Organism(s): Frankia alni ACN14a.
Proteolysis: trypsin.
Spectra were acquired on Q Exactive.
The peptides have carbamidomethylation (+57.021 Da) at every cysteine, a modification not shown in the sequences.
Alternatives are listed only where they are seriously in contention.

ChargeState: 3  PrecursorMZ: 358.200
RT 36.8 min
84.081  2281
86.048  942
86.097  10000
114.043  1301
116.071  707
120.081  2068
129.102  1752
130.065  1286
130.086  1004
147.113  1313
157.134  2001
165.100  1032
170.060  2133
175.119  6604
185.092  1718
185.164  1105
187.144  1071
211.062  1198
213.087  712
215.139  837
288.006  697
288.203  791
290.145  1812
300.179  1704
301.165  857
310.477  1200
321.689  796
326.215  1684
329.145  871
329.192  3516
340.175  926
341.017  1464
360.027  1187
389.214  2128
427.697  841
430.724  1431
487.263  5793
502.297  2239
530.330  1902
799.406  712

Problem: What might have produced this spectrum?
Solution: VLRDWLDR (confidence 95%)

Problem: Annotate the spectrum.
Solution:
86.10 immonium L/I
175.12 y1
185.16 a2
290.15 y2
430.72 y6 2+
487.26 y7 2+

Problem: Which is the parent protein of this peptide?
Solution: TIGR02453 family protein (FRAAL1804, Q0RPS5), residues 201 to 208.